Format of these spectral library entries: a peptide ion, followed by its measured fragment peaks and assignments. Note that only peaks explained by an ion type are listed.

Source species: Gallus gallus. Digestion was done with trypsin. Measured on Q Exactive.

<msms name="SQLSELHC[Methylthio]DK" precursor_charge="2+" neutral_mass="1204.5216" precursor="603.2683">
<mz>101.071 110.072 129.101 147.113 188.102 216.098 223.156 242.149 251.151 329.179 402.090 411.137 467.223 548.196 550.745 661.280 877.354 990.438</mz>
<intensity>17.0 36.7 17.9 19.4 5.7 100.0 9.4 6.5 16.3 8.0 6.6 17.6 10.3 28.1 7.1 16.3 44.4 52.3</intensity>
<ann>"immonium Q" "immonium H" "y1-H2O" "y1" "a2" "b2" "int. LH-CO" "int. QL" "int. LH" "b3" "int. HC[Methylthio]D" "y3" "int. SELH" "y4" "y9-H2O++" "y5" "y7" "y8"</ann>
</msms>
Estimated probability: 99%

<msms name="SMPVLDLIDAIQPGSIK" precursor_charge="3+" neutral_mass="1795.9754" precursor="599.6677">
<mz>101.071 129.101 147.113 169.134 191.085 197.129 201.124 219.079 229.118 251.155 260.197 300.155 306.179 310.212 342.202 355.196 425.240 501.304 538.325 611.345 612.333 629.360 742.444 813.483 928.508 1041.592</mz>
<intensity>13.7 13.4 12.7 27.1 39.2 25.5 9.7 9.9 9.3 9.2 4.9 7.5 6.8 6.1 7.9 6.2 53.3 100.0 21.0 24.4 15.5 14.0 15.1 10.9 30.0 9.7</intensity>
<ann>"immonium Q" "y1-H2O" "y1" "int. PV-CO" "a2" "int. PV" "int. SI" "b2" "int. LD" "y5++" "y2" "int. IDA" "y6-H2O++" "int. PVL" "int. LDL" "int. PGSI" "int. PVLD" "y5" "int. PVLDL" "y6-H2O" "y6-NH3" "y6" "y7" "y8" "y9" "y10"</ann>
</msms>
Estimated probability: 99%